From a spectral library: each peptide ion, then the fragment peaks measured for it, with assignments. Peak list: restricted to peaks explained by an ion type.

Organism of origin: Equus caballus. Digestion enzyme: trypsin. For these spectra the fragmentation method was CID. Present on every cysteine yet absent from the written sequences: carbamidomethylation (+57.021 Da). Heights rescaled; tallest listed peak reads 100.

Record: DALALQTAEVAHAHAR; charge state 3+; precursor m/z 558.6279
86.10 | 100 [immonium L/I]; 101.07 | 7 [immonium Q]; 157.13 | 14 [int(AL-CO)];
159.08 | 26 [a2]; 185.13 | 9 [int(AL)]; 187.07 | 66 [b2];
242.15 | 5 [int(LQ)]; 246.15 | 7 [y2]; 280.14 | 6 [int(AHA)];
300.16 | 45 [b3]; 371.19 | 21 [b4]; 454.25 | 10 [y4];
481.25 | 6 [y9++]; 496.61 | 23 [y14+++]; 531.77 | 4 [y10++];
586.79 | 9 [y11-H2O++]; 587.28 | 13 [y11-NH3++]; 591.32 | 4 [y5];
595.81 | 24 [y11++]; 596.30 | 24 [y11++ isotope]; 643.34 | 10 [y12-H2O++];
652.35 | 29 [y12++]; 662.34 | 11 [y6]; 687.87 | 59 [y13++];
761.40 | 4 [y7]; 890.46 | 3 [y8]
Estimated confidence: 99%

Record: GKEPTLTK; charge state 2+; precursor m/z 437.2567
70.06 | 4 [immonium P]; 129.10 | 87 [y1-H2O]; 147.11 | 19 [y1];
186.12 | 100 [b2]; 248.16 | 7 [y2]; 297.15 | 14 [b3-H2O];
361.24 | 9 [y3]; 428.26 | 11 [precursor-H2O++]; 428.74 | 36 [precursor-NH3++];
559.35 | 76 [y5]; 626.34 | 11 [b6]; 688.38 | 35 [y6]
Estimated confidence: 95%

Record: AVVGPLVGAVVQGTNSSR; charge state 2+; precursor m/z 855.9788
70.06 | 42 [immonium P]; 129.06 | 10 [int(GA)]; 143.12 | 14 [a2];
171.11 | 100 [b2]; 175.12 | 13 [y1]; 216.10 | 28 [int(TN)];
268.17 | 18 [int(GPL)]; 270.18 | 12 [b3]; 310.21 | 15 [int(PLV)];
327.20 | 46 [b4]; 367.23 | 28 [int(VGPL)]; 537.34 | 17 [b6];
587.81 | 9 [y12++]; 608.41 | 26 [a7]; 621.29 | 18 [y6];
636.40 | 68 [b7]; 692.88 | 32 [y14++]; 693.43 | 20 [b8];
721.39 | 39 [y15++]; 749.35 | 46 [y7]; 770.93 | 45 [y16++];
846.97 | 21 [precursor-H2O++]; 847.45 | 41 [precursor-NH3++]; 848.42 | 48 [y8];
1075.54 | 80 [y11]
Estimated confidence: 99%